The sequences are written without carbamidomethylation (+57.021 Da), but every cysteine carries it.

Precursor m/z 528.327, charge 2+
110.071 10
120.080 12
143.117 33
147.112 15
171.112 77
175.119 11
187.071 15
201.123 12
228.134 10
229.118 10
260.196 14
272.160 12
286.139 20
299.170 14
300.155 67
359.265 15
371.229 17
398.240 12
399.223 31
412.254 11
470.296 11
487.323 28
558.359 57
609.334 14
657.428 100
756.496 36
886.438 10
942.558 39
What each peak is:
ion	m/z
y1	147.11
y2	260.20
y3	359.27
y5	487.32
y6	558.36
y7	657.43
y8	756.50
y10	942.56
b2	171.11
b3	300.16
b4	399.22
y5-NH3	470.30
a2	143.12
a3	272.16
a4	371.23
internal-GE	187.07
internal-EV-CO	201.12
internal-VAG	228.13
internal-EV	229.12
internal-GEV	286.14
internal-VAGA	299.17
Interpretation: LGEVVAGAVLK
Confidence: 50%
Close rivals: IGEVVAGAVLK, probability 50%

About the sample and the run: Recorded for this sample: material: biological traces on historical clothing; extract: SDS-PAGE single band, trypsin digest. enzyme=trypsin. The data come from Orbitrap Astral.